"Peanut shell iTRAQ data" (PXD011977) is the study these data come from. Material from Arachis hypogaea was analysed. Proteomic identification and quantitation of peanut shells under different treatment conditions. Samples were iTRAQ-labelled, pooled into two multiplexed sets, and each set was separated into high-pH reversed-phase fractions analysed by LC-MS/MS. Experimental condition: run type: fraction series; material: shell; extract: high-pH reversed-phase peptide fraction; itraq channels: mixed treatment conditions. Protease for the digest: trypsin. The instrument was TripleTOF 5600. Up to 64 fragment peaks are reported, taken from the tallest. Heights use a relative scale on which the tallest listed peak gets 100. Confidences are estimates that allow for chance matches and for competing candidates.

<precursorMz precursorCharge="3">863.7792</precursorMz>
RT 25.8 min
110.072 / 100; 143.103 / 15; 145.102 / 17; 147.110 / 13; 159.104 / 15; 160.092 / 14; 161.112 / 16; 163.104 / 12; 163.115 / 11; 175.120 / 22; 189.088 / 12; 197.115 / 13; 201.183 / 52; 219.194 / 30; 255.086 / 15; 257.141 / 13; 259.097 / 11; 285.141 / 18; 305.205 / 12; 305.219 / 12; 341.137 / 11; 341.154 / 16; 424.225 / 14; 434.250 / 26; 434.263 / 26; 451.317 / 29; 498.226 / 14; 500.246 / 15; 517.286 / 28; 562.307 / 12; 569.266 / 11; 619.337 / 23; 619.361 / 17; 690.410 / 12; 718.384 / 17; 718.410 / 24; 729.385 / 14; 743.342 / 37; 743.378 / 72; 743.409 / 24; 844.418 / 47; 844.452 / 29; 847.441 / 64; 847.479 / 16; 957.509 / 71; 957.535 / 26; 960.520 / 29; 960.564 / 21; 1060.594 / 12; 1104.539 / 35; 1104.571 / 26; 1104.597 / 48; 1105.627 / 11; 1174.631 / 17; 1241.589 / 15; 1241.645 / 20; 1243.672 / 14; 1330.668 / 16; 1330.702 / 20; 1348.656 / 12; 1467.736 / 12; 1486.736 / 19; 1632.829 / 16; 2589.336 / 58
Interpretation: (itraq8)-EQGVEIVDSSHFITPENVER, 99%
Chemical formula: C105[13C]7H177N30[15N]O39 | Theoretical neutral mass: 2588.3025 Da | Precursor mass error: +5.1 ppm | Intensity explained: 42% | Cleavages seen: 13 of 19 | Protein match: beta-aspartyl-peptidase (Ahy_A01g000250, A0A445EJN1) | Species: Arachis hypogaea | Measured neutral mass: 2588.316 Da | Stretches of unproven order: V7-D8, P15-E19
Peak labels: [(175.120, "y1+"), (743.378, "y6+"), (844.418, "y7+"), (957.509, "y8+"), (1104.571, "y9+"), (1241.645, "y10+"), (434.250, "b1+"), (562.307, "b2+"), (619.337, "b3+"), (718.410, "b4+"), (847.441, "b5+"), (960.520, "b6+"), (1174.631, "b8+"), (1632.829, "b12+"), (500.246, "y4-NH3+"), (1243.672, "b9-H2O+"), (1330.668, "b10-H2O+"), (1467.736, "b11-H2O+"), (690.410, "a4+"), (110.072, "imm. H")]